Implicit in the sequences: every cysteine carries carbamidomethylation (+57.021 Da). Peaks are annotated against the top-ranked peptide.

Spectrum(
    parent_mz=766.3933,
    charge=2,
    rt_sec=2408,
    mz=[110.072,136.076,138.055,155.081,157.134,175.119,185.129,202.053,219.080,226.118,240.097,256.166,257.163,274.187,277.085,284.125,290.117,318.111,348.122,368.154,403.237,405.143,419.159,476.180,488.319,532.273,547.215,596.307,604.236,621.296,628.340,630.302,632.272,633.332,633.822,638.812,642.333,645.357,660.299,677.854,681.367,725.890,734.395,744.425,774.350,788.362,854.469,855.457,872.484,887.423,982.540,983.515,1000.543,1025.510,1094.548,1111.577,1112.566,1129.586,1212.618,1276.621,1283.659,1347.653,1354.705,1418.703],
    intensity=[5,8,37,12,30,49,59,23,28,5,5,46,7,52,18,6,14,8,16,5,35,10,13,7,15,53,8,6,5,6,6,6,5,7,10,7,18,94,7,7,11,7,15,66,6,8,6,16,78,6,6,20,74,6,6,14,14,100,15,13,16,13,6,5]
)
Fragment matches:
m/z 175.119: y1 +R
m/z 274.187: y2 +V
m/z 532.273: y4 +EE
m/z 645.357: y5 +L
m/z 744.425: y6 +V
m/z 872.484: y7 +Q
m/z 1000.543: y8 +Q
m/z 1129.586: y9 +E
m/z 1276.621: y10 +M(ox)
m/z 638.812: y10^2
m/z 1347.653: y11 +A
m/z 1418.703: y12 +A
m/z 185.129: b2 +IA
m/z 256.166: b3 +A
m/z 660.299: b6 +M(ox)EQ
m/z 788.362: b7 +Q
m/z 887.423: b8 +V
m/z 257.163: y2-NH3
m/z 854.469: y7-H2O
m/z 855.457: y7-NH3
m/z 982.540: y8-H2O
m/z 983.515: y8-NH3
m/z 1111.577: y9-H2O
m/z 1112.566: y9-NH3
m/z 1212.618: y10-CH4SO
m/z 630.302: y10-NH3^2
m/z 1283.659: y11-CH4SO
m/z 1354.705: y12-CH4SO
m/z 596.307: b6-CH4SO
m/z 157.134: a2
m/z 734.395: p-CH4SO^2
m/z 219.080: int. AM(ox)
m/z 277.085: int. M(ox)E
m/z 290.117: int. AAM(ox)
m/z 348.122: int. AM(ox)E
m/z 405.143: int. M(ox)EQ
m/z 419.159: int. AAM(ox)E
m/z 476.180: int. AM(ox)EQ
Possible peptides:
1. IAAM(ox)EQQVLEEVR (99%)
Elemental formula: C64H110N18O23S
Matched intensity: 79%
Source protein: Putative 4-hydroxy-4-methyl-2-oxoglutarate aldolase (FRAAL4659, Q0RGT5)
Residues: 180-192
Precursor neutral mass: 1530.772 Da
Residues the ladder does not order: none

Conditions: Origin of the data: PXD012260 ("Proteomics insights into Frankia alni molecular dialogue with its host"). Origin (species): Frankia alni ACN14a. The sample: strain: ACN14a. Proteins were subjected to digestion with trypsin. The peptides were measured on Q Exactive.